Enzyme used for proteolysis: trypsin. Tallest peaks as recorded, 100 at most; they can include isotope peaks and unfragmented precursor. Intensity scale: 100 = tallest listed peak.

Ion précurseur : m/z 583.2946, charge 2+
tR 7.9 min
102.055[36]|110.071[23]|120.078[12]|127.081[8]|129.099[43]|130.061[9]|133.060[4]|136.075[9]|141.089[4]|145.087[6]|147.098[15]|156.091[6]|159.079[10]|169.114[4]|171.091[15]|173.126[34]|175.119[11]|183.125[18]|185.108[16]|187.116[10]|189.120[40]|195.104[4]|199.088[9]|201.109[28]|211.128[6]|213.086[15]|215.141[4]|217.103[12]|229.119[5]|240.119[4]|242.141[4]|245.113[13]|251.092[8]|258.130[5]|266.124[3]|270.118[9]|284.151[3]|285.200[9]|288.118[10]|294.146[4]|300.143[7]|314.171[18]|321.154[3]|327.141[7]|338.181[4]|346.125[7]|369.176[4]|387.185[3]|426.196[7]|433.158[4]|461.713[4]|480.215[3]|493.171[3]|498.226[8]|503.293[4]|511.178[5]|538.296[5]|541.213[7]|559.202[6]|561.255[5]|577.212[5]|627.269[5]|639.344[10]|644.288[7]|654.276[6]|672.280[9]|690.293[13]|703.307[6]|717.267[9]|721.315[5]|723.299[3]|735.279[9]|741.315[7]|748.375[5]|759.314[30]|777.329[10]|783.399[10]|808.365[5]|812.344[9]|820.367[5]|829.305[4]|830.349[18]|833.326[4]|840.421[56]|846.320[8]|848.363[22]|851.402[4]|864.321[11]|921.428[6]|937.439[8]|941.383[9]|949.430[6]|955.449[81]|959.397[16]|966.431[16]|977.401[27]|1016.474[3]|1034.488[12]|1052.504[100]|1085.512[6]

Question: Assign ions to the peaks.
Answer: 175.119 is y1 +R, 338.181 is y2 +Y, 538.296 is y4 +TV, 639.344 is y5 +T, 783.399 is y7 +GS, 840.421 is y8 +G, 955.449 is y9 +D, 1052.504 is y10 +P, 321.154 is y2-NH3, 937.439 is y9-H2O, 1034.488 is y10-H2O, 136.075 is imm. Y

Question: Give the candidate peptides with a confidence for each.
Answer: IPDGGSTTVYR
Confidence: 99%